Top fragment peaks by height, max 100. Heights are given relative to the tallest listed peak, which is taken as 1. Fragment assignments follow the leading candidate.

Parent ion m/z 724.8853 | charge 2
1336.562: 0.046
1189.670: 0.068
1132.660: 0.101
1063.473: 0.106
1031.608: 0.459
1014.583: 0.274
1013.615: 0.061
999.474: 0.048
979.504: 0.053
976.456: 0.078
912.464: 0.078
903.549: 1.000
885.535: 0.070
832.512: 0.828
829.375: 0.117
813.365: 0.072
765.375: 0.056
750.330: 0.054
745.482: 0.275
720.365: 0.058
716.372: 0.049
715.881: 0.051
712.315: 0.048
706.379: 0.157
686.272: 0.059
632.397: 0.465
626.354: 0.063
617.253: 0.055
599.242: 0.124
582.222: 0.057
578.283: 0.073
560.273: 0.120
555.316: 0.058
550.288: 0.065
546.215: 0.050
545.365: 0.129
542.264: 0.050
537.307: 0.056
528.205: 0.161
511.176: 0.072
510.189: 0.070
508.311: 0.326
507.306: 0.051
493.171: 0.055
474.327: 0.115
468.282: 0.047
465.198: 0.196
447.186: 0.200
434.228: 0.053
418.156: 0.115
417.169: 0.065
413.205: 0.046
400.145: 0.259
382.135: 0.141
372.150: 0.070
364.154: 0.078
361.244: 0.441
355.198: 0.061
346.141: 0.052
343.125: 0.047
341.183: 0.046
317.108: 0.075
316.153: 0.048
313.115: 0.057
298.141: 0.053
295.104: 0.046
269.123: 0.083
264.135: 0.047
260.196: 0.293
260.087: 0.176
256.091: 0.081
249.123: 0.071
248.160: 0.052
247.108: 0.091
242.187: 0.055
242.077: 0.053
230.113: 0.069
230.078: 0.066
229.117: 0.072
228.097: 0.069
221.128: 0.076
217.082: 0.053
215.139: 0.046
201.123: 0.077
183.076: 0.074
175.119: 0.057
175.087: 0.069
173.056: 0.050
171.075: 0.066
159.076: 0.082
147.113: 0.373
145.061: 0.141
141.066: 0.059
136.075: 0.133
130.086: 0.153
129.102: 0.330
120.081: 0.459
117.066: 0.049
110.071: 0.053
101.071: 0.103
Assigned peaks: {"147.113": "y1", "260.196": "y2", "361.244": "y3", "474.327": "y4", "545.365": "y5", "632.397": "y6", "745.482": "y7", "832.512": "y8", "903.549": "y9", "1031.608": "y10", "1132.660": "y11", "1189.670": "y12", "145.061": "b2", "260.087": "b3", "317.108": "b4", "418.156": "b5", "546.215": "b6", "617.253": "b7", "129.102": "y1-H2O", "130.086": "y1-NH3", "242.187": "y2-H2O", "885.535": "y9-H2O", "1014.583": "y10-NH3", "507.306": "y10-H2O^2+", "242.077": "b3-H2O", "400.145": "b5-H2O", "528.205": "b6-H2O", "599.242": "b7-H2O", "686.272": "b8-H2O", "117.066": "a2", "715.881": "p-H2O^2+", "716.372": "p-NH3^2+", "141.066": "int(GT-H2O)", "159.076": "int(GT)", "173.056": "int(GD)", "201.123": "int(SI)", "215.139": "int(LT)", "230.078": "int(GDG)", "230.113": "int(TQ)", "101.071": "imm(Q)"}
Candidate: SGDGTQASISALTLK
Probability correct: 99%
Also possible: none
Precursor error: +2.9 ppm; Bonds covered: 13 of 14; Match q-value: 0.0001; Species: Vibrio cholerae; Measured neutral mass: 1447.756 Da

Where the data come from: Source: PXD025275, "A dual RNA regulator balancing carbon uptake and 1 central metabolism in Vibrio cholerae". Species: Vibrio cholerae O1 biovar El Tor str. N16961. Sample conditions: material: cell lysate immunoprecipitate; genotype: wild type with SPA-tagged vcdP over-expression plasmid; treatment: anti-FLAG pull-down; medium: LB; time: mid-log phase. Digested with trypsin. The mass spectrometer used was Q Exactive Plus, with HCD as the fragmentation method.